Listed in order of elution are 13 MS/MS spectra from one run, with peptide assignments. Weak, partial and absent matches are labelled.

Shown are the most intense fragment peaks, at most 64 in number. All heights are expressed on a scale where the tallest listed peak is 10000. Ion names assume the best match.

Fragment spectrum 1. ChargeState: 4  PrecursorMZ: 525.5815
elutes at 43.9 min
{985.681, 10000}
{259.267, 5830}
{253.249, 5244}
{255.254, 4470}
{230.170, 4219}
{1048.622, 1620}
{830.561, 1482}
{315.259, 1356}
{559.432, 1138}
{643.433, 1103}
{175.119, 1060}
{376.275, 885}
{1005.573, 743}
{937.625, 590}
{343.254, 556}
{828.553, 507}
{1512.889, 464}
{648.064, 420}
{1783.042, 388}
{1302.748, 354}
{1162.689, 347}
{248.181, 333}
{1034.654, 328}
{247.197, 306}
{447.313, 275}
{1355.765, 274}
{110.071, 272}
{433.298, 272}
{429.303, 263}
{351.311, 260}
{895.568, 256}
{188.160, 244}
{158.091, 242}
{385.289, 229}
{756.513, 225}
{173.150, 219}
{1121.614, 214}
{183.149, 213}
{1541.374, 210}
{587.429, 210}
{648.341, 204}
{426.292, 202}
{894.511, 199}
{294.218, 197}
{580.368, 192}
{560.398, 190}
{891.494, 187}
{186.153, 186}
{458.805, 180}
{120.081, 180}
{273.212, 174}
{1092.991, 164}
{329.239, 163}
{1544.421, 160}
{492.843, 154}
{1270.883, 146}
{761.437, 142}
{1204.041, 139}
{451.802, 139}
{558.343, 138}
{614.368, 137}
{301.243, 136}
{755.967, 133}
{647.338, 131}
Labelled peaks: 120.08 = imm(F); 230.17 = whole tag; 294.22 = b1++; 376.28 = y1; 433.30 = y2; 559.43 = a1; 580.37 = y3; 587.43 = b1; 937.63 = y4; 1162.69 = b6; 1302.75 = y7; 1512.89 = y9
Possible sequences:
1. (tmt)-K(tmt)PIYSN(deam)K(tmt)FGK(tmt) [0.85]
PTMs: a TMT 6/10/11-plex tag on the N-terminus, a TMT 6/10/11-plex tag on K1, deamidation on N6, a TMT 6/10/11-plex tag on K7 and a TMT 6/10/11-plex tag on K10
Chemical formula: C88[13C]16H167N17[15N]4O23
Share of listed intensity explained: 18%
Observed mass: 2098.297 Da
Order not shown by the fragments: P2-I3, Y4-N6

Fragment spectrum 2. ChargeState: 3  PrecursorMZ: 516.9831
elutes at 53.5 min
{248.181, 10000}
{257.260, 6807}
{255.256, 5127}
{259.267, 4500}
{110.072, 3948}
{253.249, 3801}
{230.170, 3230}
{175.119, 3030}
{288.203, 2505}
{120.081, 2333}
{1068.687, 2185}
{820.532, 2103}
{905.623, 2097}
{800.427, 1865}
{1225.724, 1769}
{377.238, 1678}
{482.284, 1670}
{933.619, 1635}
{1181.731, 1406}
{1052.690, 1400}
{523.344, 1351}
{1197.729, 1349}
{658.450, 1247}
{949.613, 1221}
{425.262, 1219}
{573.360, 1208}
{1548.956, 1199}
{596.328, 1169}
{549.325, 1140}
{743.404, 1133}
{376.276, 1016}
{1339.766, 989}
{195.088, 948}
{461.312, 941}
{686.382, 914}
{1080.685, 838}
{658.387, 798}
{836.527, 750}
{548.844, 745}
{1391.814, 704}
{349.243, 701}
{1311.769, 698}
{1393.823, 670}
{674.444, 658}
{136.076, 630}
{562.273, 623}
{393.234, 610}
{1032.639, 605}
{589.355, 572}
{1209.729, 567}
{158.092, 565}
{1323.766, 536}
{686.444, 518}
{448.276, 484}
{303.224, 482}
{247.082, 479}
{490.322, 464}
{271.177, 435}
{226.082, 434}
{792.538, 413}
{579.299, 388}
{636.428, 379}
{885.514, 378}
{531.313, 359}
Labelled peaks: 110.07 = imm(H); 120.08 = imm(F); 230.17 = whole tag; 349.24 = a1; 376.28 = y1; 377.24 = b1; 448.28 = b2; 523.34 = y2; 531.31 = b3-H2O; 549.33 = b3; 636.43 = y3; 658.39 = a4; 686.38 = b4; 743.40 = b5; 800.43 = b6
Possible sequences:
1. (tmt)-FATHGGLLFK(tmt) [0.99]
PTMs: a TMT 6/10/11-plex tag on the N-terminus and a TMT 6/10/11-plex tag on K10
Chemical formula: C69[13C]8H119N15[15N]2O16
Share of listed intensity explained: 22%
Observed mass: 1547.927 Da
Order not shown by the fragments: none

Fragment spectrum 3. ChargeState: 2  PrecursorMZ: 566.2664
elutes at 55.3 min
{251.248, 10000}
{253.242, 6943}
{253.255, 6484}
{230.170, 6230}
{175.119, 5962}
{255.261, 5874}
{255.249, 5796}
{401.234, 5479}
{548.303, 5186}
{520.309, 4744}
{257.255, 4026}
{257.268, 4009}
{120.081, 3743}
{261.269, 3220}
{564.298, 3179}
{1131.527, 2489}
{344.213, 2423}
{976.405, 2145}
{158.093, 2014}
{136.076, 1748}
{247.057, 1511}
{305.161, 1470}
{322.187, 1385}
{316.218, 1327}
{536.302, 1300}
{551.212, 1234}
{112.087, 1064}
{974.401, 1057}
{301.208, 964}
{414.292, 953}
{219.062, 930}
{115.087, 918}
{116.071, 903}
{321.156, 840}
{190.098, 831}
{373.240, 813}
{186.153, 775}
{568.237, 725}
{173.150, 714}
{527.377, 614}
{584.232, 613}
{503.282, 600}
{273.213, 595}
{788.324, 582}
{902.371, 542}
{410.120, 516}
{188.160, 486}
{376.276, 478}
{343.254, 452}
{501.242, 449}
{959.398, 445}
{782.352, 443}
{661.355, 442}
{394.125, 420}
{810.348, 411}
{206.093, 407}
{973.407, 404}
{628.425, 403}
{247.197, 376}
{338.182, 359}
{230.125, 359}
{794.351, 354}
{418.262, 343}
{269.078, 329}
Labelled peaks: 112.09 = imm(R-NH3); 120.08 = imm(F); 158.09 = y1-NH3; 175.12 = y1; 230.17 = whole tag; 305.16 = y2-NH3; 316.22 = a1; 322.19 = y2; 344.21 = b1; 373.24 = a2; 401.23 = b2; 410.12 = internal FP[+15.9949]C[+45.9877]; 520.31 = a3; 548.30 = b3; 584.23 = y4; 661.36 = b4; 782.35 = a5; 788.32 = y6; 810.35 = b5; 1131.53 = p
Possible sequences:
1. [+229.1629]-NGFP[+15.9949]C[+45.9877]FR [0.30]
Observed mass: 1130.518 Da

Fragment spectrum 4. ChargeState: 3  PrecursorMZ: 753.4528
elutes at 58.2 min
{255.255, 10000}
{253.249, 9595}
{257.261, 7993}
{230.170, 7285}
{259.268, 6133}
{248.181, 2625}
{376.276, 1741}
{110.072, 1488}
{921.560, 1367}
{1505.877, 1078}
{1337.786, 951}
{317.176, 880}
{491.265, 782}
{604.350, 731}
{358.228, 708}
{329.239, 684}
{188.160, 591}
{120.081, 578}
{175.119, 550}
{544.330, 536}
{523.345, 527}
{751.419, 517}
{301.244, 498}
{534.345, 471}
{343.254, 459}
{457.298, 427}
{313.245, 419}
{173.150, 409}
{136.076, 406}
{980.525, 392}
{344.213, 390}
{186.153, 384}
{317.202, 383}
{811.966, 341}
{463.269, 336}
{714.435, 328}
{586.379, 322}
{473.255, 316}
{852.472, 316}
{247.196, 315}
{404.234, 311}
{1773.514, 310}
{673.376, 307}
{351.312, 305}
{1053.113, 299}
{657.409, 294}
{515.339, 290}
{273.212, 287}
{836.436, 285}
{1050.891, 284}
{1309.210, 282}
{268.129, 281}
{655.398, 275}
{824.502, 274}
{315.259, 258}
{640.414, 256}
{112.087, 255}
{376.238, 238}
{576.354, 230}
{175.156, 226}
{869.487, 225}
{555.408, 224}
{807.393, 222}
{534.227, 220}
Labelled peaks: 120.08 = imm(F); 230.17 = whole tag; 317.20 = b1; 376.24 = a2; 376.28 = y1; 404.23 = b2; 463.27 = a3; 473.26 = b3-H2O; 491.27 = b3; 523.35 = y2; 576.35 = a4; 604.35 = b4; 751.42 = b5; 811.97 = b11++; 824.50 = y5; 852.47 = b6; 921.56 = y6; 980.53 = b7; 1337.79 = b8
Possible sequences:
1. (tmt)-SSSIFTQK(tmt)PSTIFK(tmt) [0.90]
PTMs: a TMT 6/10/11-plex tag on the N-terminus, a TMT 6/10/11-plex tag on K8 and a TMT 6/10/11-plex tag on K14
Chemical formula: C96[13C]12H175N20[15N]3O28
Share of listed intensity explained: 25%
Observed mass: 2257.337 Da
Order not shown by the fragments: S10-T11

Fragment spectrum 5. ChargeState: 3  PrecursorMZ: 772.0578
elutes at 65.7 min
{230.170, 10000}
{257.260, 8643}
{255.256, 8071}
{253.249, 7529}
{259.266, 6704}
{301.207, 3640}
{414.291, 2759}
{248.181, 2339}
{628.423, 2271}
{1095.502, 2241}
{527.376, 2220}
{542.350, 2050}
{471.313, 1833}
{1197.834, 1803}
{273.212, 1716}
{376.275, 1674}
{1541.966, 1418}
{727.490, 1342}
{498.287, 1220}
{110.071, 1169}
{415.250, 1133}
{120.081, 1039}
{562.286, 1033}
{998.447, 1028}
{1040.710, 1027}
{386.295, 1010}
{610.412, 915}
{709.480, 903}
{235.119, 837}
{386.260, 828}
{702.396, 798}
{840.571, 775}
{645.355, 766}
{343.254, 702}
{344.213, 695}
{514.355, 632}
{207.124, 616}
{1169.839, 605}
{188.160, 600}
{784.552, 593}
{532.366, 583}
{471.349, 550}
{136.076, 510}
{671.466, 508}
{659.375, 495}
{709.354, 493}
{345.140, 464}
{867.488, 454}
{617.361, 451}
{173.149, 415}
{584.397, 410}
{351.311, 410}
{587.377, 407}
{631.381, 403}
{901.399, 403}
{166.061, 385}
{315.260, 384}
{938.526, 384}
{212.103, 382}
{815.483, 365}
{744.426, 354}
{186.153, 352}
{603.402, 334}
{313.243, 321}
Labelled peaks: 230.17 = whole tag; 315.26 = a1; 343.25 = b1; 376.28 = y1; 471.31 = b2; 514.36 = a3; 532.37 = y3; 542.35 = b3; 603.40 = y4; 867.49 = b6; 901.40 = y6; 938.53 = b7; 998.45 = y7; 1095.50 = y8
Possible sequences:
1. [+229.1629]-LQAPNNASPPPPC[+45.9877]C[+45.9877]AGVK[+229.1629] [0.90]
Observed mass: 2313.152 Da

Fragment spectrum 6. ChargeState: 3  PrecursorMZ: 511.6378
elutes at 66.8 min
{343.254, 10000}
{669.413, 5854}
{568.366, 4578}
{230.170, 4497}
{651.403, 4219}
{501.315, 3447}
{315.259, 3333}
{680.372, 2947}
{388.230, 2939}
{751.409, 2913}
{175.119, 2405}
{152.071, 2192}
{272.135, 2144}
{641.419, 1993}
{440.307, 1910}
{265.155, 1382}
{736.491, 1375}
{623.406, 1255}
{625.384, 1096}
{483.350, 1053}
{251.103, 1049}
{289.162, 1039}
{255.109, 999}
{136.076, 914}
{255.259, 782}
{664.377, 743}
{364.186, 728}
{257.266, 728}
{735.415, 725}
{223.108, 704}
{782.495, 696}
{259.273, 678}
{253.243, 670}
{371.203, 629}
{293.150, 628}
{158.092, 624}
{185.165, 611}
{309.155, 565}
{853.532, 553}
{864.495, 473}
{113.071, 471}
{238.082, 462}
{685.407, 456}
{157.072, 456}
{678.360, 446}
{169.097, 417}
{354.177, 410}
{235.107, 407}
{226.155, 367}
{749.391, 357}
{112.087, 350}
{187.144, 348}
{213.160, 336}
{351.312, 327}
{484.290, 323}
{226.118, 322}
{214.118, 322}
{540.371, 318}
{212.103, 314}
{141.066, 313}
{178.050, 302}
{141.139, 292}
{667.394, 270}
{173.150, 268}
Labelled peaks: no ion series assigned
Possible sequences: unassigned
Observed mass: 1531.892 Da

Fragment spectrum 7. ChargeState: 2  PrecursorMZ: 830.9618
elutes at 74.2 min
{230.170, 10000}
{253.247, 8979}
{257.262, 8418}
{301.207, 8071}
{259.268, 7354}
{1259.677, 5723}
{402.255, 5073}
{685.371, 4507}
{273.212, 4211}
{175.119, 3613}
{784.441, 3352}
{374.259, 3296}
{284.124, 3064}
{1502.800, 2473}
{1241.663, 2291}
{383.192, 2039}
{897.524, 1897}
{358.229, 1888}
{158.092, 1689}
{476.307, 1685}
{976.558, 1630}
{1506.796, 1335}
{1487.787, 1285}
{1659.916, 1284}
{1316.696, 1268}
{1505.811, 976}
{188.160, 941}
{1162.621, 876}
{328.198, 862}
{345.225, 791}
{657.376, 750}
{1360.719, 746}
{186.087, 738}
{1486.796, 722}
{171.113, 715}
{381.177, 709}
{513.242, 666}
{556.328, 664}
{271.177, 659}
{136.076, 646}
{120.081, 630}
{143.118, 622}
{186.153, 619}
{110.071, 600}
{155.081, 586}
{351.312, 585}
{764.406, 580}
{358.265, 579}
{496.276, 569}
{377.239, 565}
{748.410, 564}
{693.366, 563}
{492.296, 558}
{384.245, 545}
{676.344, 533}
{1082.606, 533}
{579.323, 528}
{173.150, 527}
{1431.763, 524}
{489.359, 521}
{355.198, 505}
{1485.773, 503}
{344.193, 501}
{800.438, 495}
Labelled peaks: no ion series assigned
Possible sequences: unidentified
Observed mass: 1659.909 Da

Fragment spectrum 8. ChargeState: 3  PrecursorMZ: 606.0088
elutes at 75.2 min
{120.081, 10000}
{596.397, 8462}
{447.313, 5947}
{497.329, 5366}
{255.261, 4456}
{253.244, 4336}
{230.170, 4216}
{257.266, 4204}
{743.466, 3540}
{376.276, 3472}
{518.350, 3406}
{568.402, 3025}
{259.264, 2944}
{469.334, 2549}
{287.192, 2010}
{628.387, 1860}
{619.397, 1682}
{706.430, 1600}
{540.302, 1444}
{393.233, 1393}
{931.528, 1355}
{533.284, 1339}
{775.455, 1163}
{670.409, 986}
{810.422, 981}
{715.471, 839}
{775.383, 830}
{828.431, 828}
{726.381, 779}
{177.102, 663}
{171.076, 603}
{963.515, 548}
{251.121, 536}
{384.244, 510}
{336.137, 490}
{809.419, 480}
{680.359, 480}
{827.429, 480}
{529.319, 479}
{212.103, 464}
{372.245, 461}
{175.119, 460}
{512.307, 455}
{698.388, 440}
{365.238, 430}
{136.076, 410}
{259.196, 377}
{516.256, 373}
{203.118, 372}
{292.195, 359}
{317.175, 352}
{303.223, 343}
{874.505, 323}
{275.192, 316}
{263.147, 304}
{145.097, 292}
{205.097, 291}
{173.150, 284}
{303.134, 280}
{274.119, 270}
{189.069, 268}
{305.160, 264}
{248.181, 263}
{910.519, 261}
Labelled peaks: no ion series assigned
Possible sequences: unassigned
Observed mass: 1815.005 Da

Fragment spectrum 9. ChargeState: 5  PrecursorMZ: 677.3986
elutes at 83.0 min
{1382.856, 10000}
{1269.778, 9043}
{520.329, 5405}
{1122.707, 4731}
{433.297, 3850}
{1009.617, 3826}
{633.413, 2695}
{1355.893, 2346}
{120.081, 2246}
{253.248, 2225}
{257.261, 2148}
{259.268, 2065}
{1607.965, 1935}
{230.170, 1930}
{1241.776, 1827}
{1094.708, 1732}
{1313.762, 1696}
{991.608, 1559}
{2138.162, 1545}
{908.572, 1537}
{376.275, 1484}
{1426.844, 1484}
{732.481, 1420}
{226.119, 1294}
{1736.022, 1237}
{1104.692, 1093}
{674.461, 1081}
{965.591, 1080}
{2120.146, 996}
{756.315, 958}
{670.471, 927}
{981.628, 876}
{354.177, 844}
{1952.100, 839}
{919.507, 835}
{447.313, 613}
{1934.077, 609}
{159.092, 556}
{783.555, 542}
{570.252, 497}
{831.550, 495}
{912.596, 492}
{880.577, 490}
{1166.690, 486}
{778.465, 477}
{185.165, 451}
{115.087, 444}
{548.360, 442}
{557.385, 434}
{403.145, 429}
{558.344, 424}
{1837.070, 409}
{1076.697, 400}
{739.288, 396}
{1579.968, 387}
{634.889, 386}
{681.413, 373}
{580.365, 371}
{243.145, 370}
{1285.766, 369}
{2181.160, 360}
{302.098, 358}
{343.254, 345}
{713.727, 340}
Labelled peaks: 120.08 = imm(F); 230.17 = whole tag; 376.28 = y1; 433.30 = y2; 520.33 = y3; 633.41 = y4; 674.46 = b2; 732.48 = y5; 831.55 = y6
Possible sequences:
1. [+229.1629]-SK[+229.1629]PRTLFLPQC[+45.9877]TDADFILVVLSGK[+229.1629] at M+1 [0.85]
Observed mass: 3381.957 Da (M+1 peak)

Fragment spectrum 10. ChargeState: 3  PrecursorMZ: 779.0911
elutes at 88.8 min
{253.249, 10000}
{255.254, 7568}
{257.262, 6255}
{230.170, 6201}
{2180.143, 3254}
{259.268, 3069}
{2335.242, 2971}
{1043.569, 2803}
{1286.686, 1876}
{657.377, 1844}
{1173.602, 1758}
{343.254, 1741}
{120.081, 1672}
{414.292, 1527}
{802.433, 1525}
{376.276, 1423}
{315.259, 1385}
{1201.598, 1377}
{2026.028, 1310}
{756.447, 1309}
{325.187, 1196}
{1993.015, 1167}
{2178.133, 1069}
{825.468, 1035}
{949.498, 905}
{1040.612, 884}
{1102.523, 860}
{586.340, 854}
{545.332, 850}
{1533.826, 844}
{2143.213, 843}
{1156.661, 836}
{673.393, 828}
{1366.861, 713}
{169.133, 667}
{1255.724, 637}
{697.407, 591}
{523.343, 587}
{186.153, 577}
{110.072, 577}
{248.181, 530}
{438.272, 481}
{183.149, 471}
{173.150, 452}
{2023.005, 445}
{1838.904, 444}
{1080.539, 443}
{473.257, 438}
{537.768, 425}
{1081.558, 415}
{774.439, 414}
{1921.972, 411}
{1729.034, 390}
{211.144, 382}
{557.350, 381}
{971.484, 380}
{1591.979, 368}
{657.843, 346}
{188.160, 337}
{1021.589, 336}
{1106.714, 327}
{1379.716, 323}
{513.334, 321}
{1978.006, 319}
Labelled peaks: no ion series assigned
Possible sequences: none found
Observed mass: 2334.251 Da

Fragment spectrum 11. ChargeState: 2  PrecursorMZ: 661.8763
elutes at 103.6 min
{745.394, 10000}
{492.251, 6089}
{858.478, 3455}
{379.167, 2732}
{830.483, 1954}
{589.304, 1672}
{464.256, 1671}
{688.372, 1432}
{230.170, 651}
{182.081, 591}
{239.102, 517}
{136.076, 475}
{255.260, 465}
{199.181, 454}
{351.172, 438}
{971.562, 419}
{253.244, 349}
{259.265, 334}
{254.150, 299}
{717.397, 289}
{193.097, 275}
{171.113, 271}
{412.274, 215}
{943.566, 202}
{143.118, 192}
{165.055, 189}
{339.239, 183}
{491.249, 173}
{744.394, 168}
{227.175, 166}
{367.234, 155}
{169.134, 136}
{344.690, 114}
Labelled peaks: 136.08 = imm(Y); 143.12 = internal GL-CO; 171.11 = internal GL; 182.08 = y1; 199.18 = internal LL-CO; 227.18 = internal LL; 230.17 = whole tag; 239.10 = y2; 254.15 = internal PVG; 351.17 = a1; 367.23 = internal IPVG; 379.17 = b1; 464.26 = a2; 492.25 = b2; 589.30 = b3; 688.37 = b4; 717.40 = a5; 745.39 = b5; 830.48 = a6; 858.48 = b6; 943.57 = a7; 971.56 = b7
Possible sequences:
1. [+229.1629]-C[+45.9877]IPVGLLIGY [0.90]
Observed mass: 1321.738 Da

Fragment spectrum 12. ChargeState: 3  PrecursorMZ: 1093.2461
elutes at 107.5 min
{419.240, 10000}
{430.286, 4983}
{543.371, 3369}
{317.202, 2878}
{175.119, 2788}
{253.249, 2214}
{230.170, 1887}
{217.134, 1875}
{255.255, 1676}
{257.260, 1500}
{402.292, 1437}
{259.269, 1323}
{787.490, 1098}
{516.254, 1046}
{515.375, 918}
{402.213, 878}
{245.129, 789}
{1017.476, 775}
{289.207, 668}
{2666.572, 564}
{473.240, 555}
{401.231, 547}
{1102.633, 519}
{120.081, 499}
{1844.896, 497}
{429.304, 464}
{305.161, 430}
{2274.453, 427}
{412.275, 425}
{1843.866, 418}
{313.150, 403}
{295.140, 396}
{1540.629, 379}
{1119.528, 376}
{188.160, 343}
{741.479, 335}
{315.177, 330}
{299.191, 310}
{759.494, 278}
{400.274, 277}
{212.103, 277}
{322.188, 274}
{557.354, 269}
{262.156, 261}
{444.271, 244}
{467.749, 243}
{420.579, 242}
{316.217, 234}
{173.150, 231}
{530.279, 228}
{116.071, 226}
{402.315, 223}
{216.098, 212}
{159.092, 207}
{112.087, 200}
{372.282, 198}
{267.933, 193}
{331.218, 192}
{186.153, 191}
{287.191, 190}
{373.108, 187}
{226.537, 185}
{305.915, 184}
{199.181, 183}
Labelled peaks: 112.09 = imm(R-NH3); 120.08 = imm(F); 159.09 = imm(W); 175.12 = y1; 212.10 = internal PN; 216.10 = internal NT; 217.13 = internal PF-CO; 230.17 = whole tag; 245.13 = internal PF; 289.21 = a1; 295.14 = internal PNT-H2O; 305.16 = y2-NH3; 313.15 = internal PNT; 317.20 = b1; 322.19 = y2; 401.23 = y3-H2O; 402.21 = y3-NH3; 402.29 = a2; 412.28 = b2-H2O; 419.24 = y3; 430.29 = b2; 467.75 = y7++; 473.24 = internal PFID; 515.38 = a3; 516.25 = y4-H2O; 543.37 = b3; 759.49 = a5; 787.49 = b5; 1102.63 = b8; 1119.53 = y9-NH3
Possible sequences:
1. (tmt)-SLLPFIDSPNTLLSDLWSDRFPDPFR [0.90]
PTMs: a TMT 6/10/11-plex tag on the N-terminus
Chemical formula: C150[13C]4H230N35[15N]O43
Share of listed intensity explained: 72%
Observed mass: 3276.716 Da
Order not shown by the fragments: P4-F5, I6-S8, P9-D19, R20-D23

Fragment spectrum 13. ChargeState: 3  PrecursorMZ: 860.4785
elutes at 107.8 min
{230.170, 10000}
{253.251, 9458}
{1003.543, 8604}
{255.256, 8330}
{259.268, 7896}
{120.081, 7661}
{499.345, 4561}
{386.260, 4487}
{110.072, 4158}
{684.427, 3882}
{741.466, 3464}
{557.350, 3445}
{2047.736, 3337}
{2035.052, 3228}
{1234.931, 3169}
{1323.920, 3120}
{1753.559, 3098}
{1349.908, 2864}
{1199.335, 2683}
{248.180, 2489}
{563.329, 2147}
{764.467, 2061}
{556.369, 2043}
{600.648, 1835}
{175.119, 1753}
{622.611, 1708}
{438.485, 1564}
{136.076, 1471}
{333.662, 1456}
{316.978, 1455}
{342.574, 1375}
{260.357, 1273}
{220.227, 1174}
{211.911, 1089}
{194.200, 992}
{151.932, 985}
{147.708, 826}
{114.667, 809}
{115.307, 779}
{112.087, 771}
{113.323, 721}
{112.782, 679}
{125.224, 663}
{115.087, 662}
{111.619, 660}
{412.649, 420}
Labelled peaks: 112.09 = imm(R-NH3); 120.08 = imm(F); 175.12 = y1; 230.17 = whole tag; 386.26 = b2; 499.35 = b3; 556.37 = b4; 563.33 = y5; 684.43 = b5; 1003.54 = b8
Possible sequences:
1. (tmt)-GVIGQGFDILGSTVDNLTAFLGR [0.90]
PTMs: a TMT 6/10/11-plex tag on the N-terminus
Chemical formula: C113[13C]4H188N29[15N]O35
Share of listed intensity explained: 35%
Observed mass: 2578.414 Da
Order not shown by the fragments: G1-V2, G6-D8, I9-T18, A19-G22

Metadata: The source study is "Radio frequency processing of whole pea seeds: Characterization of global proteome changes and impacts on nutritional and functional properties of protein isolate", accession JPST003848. Sample: Lathyrus oleraceus subsp. oleraceus. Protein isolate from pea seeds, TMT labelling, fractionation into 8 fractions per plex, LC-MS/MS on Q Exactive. Experimental condition: material: seed protein isolate. Proteins were digested with trypsin. The spectra were recorded on Q Exactive.